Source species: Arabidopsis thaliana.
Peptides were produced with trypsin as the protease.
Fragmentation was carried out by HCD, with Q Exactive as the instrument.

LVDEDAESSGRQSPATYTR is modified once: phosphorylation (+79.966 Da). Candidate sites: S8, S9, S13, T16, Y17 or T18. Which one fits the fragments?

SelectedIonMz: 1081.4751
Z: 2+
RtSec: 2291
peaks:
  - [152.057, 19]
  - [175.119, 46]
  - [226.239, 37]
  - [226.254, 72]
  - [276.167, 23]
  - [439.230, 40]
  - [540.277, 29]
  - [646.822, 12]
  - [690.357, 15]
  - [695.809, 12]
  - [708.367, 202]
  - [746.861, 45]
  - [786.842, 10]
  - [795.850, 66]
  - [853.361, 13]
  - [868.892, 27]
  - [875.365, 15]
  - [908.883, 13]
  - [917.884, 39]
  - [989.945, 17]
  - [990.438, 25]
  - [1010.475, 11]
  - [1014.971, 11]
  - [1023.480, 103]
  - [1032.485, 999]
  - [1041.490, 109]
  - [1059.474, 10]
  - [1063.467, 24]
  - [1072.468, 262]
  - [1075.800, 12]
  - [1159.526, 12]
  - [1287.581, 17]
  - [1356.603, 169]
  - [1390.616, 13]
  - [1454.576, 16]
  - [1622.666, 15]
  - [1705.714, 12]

y_4+ at 540.277, y_6+ at 708.367 and b_13+ at 1454.576 will fit S13 but will not fit T16. The signal assigned to y_7+ at 875.365, b_11+ at 1159.526 and b_12+ at 1287.581 is compatible with S13 and not with S9. Compatible with y_3+ at 439.230, y_4+ at 540.277 and y_6+ at 708.367: S13. Not compatible: Y17. S13 is the site: LVDEDAESSGRQS[Phospho]PATYTR.

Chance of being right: 99%
Explained peaks:
| m/z | ion |
|---|---|
| 1032.485 | p-H3PO4++ |
| 1072.468 | p-H2O++ |
| 708.367 | y_6+ |
| 1356.603 | b_13-H3PO4+ |
| 795.850 | y_14++ |
| 175.119 | y_1+ |
| 746.861 | y_14-H3PO4++ |
| 439.230 | y_3+ |
| 917.884 | y_16++ |
| 540.277 | y_4+ |
| 868.892 | y_16-H3PO4++ |
| 276.167 | y_2+ |
| 1287.581 | b_12+ |
| 1454.576 | b_13+ |
| 690.357 | y_6-H2O+ |
| 875.365 | y_7+ |
| 1622.666 | b_15+ |
| 908.883 | y_16-H2O++ |
| 1390.616 | y_12+ |
| 853.361 | y_15++ |
| 1705.714 | y_15+ |
| 695.809 | y_12++ |
| 646.822 | y_12-H3PO4++ |
| 1159.526 | b_11+ |
| 786.842 | y_14-H2O++ |